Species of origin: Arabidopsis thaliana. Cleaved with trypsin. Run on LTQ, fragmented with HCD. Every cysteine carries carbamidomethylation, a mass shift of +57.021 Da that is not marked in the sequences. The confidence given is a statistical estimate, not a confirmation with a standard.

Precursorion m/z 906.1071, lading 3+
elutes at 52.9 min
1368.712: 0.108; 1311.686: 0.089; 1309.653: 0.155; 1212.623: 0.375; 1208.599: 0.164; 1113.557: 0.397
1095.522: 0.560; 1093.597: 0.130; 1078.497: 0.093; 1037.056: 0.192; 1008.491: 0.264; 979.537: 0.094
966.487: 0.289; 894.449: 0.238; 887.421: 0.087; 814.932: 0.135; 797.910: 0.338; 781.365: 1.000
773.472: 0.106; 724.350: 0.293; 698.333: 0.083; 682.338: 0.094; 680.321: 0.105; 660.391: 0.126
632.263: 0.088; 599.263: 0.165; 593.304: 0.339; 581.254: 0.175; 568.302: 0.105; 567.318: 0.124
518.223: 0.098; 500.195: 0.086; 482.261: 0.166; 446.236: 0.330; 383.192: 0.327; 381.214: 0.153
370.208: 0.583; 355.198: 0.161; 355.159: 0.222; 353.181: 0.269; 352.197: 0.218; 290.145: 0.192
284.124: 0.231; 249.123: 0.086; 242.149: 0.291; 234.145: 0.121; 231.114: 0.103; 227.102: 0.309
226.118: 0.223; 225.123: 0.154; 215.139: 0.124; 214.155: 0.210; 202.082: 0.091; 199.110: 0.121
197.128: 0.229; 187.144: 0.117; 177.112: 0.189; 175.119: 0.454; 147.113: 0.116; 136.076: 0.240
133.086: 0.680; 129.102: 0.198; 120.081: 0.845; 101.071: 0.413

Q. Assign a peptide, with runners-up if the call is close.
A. QLQPQEYNTGTFTLSNLGMFGVDR - high

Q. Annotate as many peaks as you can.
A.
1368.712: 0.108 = unknown; 1311.686: 0.089 = unknown; 1309.653: 0.155 = y12; 1212.623: 0.375 = unknown; 1208.599: 0.164 = y11; 1113.557: 0.397 = unknown
1095.522: 0.560 = y10; 1093.597: 0.130 = unknown; 1078.497: 0.093 = y10-NH3; 1037.056: 0.192 = unknown; 1008.491: 0.264 = y9; 979.537: 0.094 = unknown
966.487: 0.289 = unknown; 894.449: 0.238 = y8; 887.421: 0.087 = b7; 814.932: 0.135 = unknown; 797.910: 0.338 = unknown; 781.365: 1.000 = y7
773.472: 0.106 = unknown; 724.350: 0.293 = unknown; 698.333: 0.083 = unknown; 682.338: 0.094 = unknown; 680.321: 0.105 = unknown; 660.391: 0.126 = unknown
632.263: 0.088 = internal-PQEYN; 599.263: 0.165 = unknown; 593.304: 0.339 = y5; 581.254: 0.175 = unknown; 568.302: 0.105 = unknown; 567.318: 0.124 = unknown
518.223: 0.098 = internal-PQEY; 500.195: 0.086 = unknown; 482.261: 0.166 = unknown; 446.236: 0.330 = y4; 383.192: 0.327 = unknown; 381.214: 0.153 = unknown
370.208: 0.583 = b3; 355.198: 0.161 = unknown; 355.159: 0.222 = internal-PQE; 353.181: 0.269 = b3-NH3; 352.197: 0.218 = b3-H2O; 290.145: 0.192 = y2
284.124: 0.231 = unknown; 249.123: 0.086 = internal-TF; 242.149: 0.291 = b2; 234.145: 0.121 = unknown; 231.114: 0.103 = internal-TF-H2O; 227.102: 0.309 = unknown
226.118: 0.223 = internal-QP; 225.123: 0.154 = b2-NH3; 215.139: 0.124 = internal-TL; 214.155: 0.210 = a2; 202.082: 0.091 = internal-SN; 199.110: 0.121 = unknown
197.128: 0.229 = internal-TL-H2O; 187.144: 0.117 = internal-TL-CO; 177.112: 0.189 = unknown; 175.119: 0.454 = y1; 147.113: 0.116 = unknown; 136.076: 0.240 = imm. Y
133.086: 0.680 = unknown; 129.102: 0.198 = unknown; 120.081: 0.845 = imm. F; 101.071: 0.413 = a1

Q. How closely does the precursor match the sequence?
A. m/z calculated: 906.1060. Resulting error: +1.2 ppm.